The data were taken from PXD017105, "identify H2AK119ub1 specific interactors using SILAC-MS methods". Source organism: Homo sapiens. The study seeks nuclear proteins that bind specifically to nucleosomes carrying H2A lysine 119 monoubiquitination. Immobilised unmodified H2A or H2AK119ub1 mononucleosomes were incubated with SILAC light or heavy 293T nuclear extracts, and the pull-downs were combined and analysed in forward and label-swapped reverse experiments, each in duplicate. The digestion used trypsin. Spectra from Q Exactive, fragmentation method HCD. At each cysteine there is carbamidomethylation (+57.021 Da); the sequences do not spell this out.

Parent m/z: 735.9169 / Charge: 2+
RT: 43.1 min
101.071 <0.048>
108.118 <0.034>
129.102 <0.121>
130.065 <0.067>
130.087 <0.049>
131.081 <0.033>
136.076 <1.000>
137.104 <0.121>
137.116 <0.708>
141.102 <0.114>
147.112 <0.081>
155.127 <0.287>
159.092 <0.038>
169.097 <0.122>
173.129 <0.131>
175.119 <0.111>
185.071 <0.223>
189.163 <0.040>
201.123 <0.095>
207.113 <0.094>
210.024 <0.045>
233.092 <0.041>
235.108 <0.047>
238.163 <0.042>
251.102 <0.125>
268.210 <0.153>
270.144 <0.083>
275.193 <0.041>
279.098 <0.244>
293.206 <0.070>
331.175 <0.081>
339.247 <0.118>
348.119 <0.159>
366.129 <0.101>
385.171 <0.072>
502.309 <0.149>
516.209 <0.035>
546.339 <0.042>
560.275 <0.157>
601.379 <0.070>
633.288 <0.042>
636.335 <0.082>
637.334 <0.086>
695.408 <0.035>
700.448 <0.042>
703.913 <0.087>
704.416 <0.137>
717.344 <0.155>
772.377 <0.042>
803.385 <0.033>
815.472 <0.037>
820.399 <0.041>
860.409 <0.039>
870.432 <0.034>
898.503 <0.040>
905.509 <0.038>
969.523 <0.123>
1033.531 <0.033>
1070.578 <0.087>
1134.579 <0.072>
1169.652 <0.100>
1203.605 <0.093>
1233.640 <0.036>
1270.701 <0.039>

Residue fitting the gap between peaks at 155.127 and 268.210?
The gap amounts to 113.083; the matching residue is leucine or isoleucine (L/I) at residue mass 113.084.

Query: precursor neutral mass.
With 1.00728 as the proton mass, (m/z − 1.00728) × 2 = 1469.819 Da.

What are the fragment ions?
y1+ at 155.127, y2+ at 268.210, y3+ at 339.247, y4+ at 502.309, y5+ at 601.379, y6+ at 700.448, y7+ at 815.472, y9+ at 1033.531, y10+ at 1134.579, y11+ at 1233.640, b2+ at 238.163, b8+ at 870.432, b9+ at 969.523, b11+ at 1203.605, y1-H2O+ at 137.116, y8-CH4SO+ at 898.503, y12-CH4SO+ at 1270.701, b9-CH4SO+ at 905.509, parent-CH4SO++ at 703.913, Imm-Y at 136.076, parent-CH4SO++ iso1 at 704.416

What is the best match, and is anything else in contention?
K(+8.01)TVTAM(+15.99)DVVYALK(+8.01) 99%

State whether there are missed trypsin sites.
No, none.

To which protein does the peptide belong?
Histone H4 (H4C1, P62805), residues 80 to 92.